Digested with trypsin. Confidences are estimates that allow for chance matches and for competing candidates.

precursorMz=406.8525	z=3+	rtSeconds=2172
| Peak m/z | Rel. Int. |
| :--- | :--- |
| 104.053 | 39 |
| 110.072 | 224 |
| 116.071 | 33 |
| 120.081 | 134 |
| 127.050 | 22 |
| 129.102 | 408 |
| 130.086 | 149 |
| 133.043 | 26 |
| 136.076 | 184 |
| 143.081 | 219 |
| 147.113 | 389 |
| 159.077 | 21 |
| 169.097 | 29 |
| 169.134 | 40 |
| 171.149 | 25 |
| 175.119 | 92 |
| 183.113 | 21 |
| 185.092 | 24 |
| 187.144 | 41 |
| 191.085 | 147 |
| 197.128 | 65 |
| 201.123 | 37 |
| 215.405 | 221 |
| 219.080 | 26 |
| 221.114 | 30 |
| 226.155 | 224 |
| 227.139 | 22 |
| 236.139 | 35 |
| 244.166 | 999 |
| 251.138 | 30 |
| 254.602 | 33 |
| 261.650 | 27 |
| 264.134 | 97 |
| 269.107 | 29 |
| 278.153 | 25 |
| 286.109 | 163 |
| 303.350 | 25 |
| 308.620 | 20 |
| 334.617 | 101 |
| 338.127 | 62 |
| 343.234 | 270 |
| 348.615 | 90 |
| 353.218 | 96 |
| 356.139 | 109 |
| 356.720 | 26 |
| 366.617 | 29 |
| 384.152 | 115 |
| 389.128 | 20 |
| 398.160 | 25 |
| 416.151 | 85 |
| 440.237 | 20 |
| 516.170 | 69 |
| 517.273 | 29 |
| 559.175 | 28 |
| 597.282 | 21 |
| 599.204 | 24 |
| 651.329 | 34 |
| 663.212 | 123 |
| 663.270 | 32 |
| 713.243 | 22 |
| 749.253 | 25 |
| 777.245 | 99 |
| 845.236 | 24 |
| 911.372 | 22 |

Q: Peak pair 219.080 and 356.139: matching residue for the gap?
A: The interval measures 137.059 and matches histidine (H), residue mass 137.059.

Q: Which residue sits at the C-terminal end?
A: The residue is lysine (K).

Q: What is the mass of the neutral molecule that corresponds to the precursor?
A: 1217.536 Da, i.e. (m/z − 1.00728) × 3.

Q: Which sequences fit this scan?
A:
- SMHC(+57.02)M(+15.99)NVVPK: very strong

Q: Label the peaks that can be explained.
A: 147.113 (y1), 244.166 (y2), 343.234 (y3), 219.080 (b2), 356.139 (b3), 516.170 (b4), 777.245 (b6), 389.128 (b6^2), 129.102 (y1-H2O), 130.086 (y1-NH3), 226.155 (y2-H2O), 227.139 (y2-NH3), 338.127 (b3-H2O), 599.204 (b5-CH4SO), 191.085 (a2), 749.253 (a6), 169.134 (internal VP-CO), 197.128 (internal VP), 269.107 (internal MH), 559.175 (internal HC(+57.02)M(+15.99)N), 104.053 (Imm-M), 110.072 (Imm-H), 133.043 (Imm-C(cam))

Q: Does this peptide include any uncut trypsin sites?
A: None.

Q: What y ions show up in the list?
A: y1, y2 and y3.